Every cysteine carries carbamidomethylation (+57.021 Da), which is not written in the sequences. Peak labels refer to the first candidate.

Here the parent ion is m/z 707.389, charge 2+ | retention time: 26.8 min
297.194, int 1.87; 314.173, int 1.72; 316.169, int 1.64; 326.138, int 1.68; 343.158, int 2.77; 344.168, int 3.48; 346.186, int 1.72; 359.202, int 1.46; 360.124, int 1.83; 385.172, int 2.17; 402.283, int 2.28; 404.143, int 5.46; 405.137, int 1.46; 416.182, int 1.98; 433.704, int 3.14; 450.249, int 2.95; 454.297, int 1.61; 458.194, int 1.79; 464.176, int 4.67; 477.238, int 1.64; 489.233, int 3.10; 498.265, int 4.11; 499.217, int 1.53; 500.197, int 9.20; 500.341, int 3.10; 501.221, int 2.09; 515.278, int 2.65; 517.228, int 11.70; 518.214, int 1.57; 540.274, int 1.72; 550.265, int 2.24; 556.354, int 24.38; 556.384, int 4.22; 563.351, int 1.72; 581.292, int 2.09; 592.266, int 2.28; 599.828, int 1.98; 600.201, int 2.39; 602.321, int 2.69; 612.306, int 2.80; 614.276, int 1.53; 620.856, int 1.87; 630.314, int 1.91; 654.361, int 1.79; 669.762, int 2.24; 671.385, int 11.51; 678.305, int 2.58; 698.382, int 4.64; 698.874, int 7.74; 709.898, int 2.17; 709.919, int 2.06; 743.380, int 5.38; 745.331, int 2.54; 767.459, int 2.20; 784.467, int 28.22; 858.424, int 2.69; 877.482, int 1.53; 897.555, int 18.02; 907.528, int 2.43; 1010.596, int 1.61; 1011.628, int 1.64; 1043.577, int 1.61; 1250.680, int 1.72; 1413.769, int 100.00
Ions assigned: 402.283 -> y3, 556.354 -> y5, 671.385 -> y6, 784.467 -> y7, 897.555 -> y8, 404.143 -> b4, 517.228 -> b5, 630.314 -> b6, 858.424 -> b8, 654.361 -> y6-NH3, 499.217 -> b5-H2O, 500.197 -> b5-NH3, 612.306 -> b6-H2O, 489.233 -> a5, 602.321 -> a6, 698.382 -> parent-H2O++, 698.874 -> parent-NH3++, 1413.769 -> parent
Possible identities:
* SSDNILIDGPVKR: confident, 99%
Calculated mass: 1412.7623 Da
Cleavages seen: 6 of 12
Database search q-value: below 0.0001
Measured neutral mass: 1412.763 Da
Residues the ladder does not order: S1-N4, G9-P10, V11-R13

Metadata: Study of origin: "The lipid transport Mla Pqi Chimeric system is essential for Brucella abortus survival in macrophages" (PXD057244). The origin of the sample is Brucella abortus. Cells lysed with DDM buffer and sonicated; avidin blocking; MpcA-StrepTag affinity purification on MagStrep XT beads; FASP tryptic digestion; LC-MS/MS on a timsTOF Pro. Conditions of this sample: material: cell lysate; extract: Strep-tag affinity pull-down of MpcA (MagStrep XT beads). The proteins were cleaved with trypsin. The mass spectrometer used for acquisition was timsTOF Pro.